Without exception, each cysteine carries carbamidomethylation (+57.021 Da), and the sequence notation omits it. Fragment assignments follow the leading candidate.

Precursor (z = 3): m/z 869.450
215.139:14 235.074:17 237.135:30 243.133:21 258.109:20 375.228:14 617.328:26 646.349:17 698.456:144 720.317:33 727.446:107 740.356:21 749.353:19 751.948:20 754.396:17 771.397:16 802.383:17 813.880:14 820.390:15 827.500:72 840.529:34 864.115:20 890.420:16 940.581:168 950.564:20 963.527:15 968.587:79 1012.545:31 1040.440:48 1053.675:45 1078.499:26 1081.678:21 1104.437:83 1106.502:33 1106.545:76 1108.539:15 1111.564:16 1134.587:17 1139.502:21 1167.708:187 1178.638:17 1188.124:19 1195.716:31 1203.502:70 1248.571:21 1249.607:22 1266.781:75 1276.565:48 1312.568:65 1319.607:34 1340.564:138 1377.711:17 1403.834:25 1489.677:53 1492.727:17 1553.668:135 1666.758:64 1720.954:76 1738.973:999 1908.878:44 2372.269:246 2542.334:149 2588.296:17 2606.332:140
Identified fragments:
ion	m/z
b(2)	235.074
y(6)	698.456
b(13)^2	720.317
y(13)^2	751.948
y(7)	827.500
b(16)^2	890.420
y(8)	940.581
b(10)-CH4SO	1040.440
y(9)	1053.675
b(10)	1104.437
b(11)-CH4SO	1139.502
y(10)	1167.708
b(11)	1203.502
y(11)	1266.781
b(12)-CH4SO	1276.565
a(12)	1312.568
b(12)	1340.564
y(12)	1403.834
b(14)-CH4SO	1489.677
b(14)	1553.668
b(15)	1666.758
b(17)	1908.878
y(21)	2372.269
precursor	2606.332
Rank 1: SM[Oxidation]PGNTNRDDVHVNILEPVIITR (very likely, 90%)
Mods: oxidation on M2
Chemical formula: C110H184N34O37S
Calculated monoisotopic mass: 2605.3282 Da
Share of listed intensity explained: 47%
Protein match: Uncharacterized protein (NEMVEDRAFT_v1g247592, A7SV43)
Location: 279-301
Taxon: Nematostella vectensis
Measured neutral mass: 2605.328 Da

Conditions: Derived from Nematostella vectensis. Digestion enzyme: trypsin. Data were collected on Q Exactive. The peak lists were processed by MaxQuant, which moves fragments of known charge to their 1+ m/z.